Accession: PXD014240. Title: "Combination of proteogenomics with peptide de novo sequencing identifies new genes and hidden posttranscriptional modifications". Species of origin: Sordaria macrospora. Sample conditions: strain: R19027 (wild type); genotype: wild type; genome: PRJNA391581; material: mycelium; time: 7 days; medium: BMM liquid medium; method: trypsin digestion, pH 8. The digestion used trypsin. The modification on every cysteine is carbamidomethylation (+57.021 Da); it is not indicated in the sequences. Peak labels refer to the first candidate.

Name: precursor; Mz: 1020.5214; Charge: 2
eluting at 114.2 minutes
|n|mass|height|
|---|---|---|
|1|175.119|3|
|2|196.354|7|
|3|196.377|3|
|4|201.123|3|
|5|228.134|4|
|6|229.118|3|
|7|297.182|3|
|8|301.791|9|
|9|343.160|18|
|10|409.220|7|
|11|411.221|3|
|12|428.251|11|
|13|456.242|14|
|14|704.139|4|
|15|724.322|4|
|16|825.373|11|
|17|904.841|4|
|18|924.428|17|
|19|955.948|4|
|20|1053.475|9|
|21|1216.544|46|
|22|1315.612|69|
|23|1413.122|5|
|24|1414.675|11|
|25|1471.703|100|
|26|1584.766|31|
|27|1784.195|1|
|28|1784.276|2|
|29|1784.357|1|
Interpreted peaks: 175.119 = y1, 409.220 = y3, 724.322 = y6, 825.373 = y7, 924.428 = y8, 1053.475 = y9, 1216.544 = y10, 1315.612 = y11, 1414.675 = y12, 1471.703 = y13, 1584.766 = y14, 229.118 = b2, 343.160 = b4, 456.242 = b5, 201.123 = a2, 428.251 = a5, 228.134 = int. IGG
Proposed sequence: DIGGLIGVVYEVTAEDYAR
Certainty: very strong, 99%
PTMs: none
Bonds covered: 13 of 18
Neutral mass: 2039.028 Da
Order not fixed by the main ion series: D1-I2, A14-D16, Y17-A18